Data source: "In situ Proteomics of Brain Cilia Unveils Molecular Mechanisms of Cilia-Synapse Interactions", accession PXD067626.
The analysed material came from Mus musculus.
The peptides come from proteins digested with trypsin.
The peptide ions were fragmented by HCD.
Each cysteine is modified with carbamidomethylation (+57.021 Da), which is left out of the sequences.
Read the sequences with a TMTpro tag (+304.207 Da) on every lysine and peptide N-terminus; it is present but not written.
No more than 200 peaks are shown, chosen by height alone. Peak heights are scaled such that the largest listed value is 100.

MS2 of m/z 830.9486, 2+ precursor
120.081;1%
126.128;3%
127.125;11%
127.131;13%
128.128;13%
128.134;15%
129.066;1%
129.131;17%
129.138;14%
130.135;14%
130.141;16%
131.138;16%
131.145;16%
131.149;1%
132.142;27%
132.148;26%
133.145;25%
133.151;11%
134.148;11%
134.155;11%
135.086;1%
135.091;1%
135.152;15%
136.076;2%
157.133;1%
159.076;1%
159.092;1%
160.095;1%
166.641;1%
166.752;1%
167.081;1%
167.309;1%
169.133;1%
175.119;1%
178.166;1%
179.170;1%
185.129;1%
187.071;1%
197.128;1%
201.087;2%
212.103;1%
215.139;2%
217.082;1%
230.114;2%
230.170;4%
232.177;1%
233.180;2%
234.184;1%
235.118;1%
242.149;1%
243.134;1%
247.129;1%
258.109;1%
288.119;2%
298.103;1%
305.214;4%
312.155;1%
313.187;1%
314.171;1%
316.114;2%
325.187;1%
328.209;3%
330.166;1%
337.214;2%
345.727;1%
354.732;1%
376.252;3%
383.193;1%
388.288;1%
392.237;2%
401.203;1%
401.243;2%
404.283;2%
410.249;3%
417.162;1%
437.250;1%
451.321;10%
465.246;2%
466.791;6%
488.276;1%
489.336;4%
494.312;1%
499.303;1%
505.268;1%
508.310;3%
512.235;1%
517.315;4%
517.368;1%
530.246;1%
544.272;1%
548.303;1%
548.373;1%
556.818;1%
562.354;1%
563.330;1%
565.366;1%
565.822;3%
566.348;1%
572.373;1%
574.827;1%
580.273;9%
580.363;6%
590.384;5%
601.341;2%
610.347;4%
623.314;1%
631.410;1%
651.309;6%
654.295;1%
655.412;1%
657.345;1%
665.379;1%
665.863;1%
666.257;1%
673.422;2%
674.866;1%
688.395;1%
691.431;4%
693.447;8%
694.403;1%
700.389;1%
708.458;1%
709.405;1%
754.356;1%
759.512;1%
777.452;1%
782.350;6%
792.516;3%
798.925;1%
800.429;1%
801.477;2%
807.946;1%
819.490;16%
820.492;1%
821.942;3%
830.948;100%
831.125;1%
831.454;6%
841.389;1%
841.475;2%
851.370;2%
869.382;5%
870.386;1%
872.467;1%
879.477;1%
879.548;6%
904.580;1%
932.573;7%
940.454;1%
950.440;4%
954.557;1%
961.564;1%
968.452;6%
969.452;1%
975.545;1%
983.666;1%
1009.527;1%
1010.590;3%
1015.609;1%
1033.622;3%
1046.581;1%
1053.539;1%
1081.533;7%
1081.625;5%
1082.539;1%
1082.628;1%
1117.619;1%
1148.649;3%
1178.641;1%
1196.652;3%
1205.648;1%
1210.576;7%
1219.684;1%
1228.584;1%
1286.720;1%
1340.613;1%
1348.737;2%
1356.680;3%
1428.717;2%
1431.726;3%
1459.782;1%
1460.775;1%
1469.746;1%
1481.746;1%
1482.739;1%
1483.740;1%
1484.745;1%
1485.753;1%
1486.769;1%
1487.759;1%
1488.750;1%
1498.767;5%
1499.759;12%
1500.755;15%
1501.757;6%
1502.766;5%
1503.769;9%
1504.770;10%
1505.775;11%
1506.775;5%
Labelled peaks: 451.321 [y1 +K]; 580.363 [y2 +E]; 693.447 [y3 +L]; 792.516 [y4 +V]; 879.548 [y5 +S]; 1010.590 [y6 +M]; 1081.625 [y7 +A]; 1196.652 [y8 +D]; 465.246 [b1 +C]; 580.273 [b2 +D]; 651.309 [b3 +A]; 782.350 [b4 +M]; 869.382 [b5 +S]; 968.452 [b6 +V]; 1081.533 [b7 +L]; 1210.576 [b8 +E]; 562.354 [y2-H2O]; 1178.641 [y8-H2O]; 851.370 [b5-H2O]; 950.440 [b6-H2O]; 437.250 [a1]; 623.314 [a3]; 754.356 [a4]; 841.389 [a5]; 940.454 [a6]; 1053.539 [a7]; 821.942 [parent-H2O 2+]; 830.948 [parent 2+]; 305.214 [whole tag]; 126.128 [tag reporter]; 127.125 [tag reporter]; 127.131 [tag reporter]; 128.128 [tag reporter]; 128.134 [tag reporter]; 129.131 [tag reporter]; 129.138 [tag reporter]; 130.135 [tag reporter]; 130.141 [tag reporter]; 131.138 [tag reporter]; 131.145 [tag reporter]; 131.149 [tag reporter]; 132.142 [tag reporter]; 132.148 [tag reporter]; 133.145 [tag reporter]; 133.151 [tag reporter]; 134.148 [tag reporter]; 134.155 [tag reporter]; 135.152 [tag reporter]; 831.454 [parent 2+ isotope]; 870.386 [b5 isotope]; 969.452 [b6 isotope]; 1082.539 [b7 isotope]; 1082.628 [y7 isotope]
First choice: CDAMSVLEK - very high
Formula: C58[13C]14H123N13[15N]4O22S2; Theoretical neutral mass: 1659.8821 Da; Precursor mass error: +0.3 ppm; Explained intensity: 65%; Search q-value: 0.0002; Protein: Cytoplasmic dynein 1 light intermediate chain 2 (Dync1li2, Q6PDL0); Position in protein: 234-242; Observed mass: 1659.883 Da; Order taken from the database: none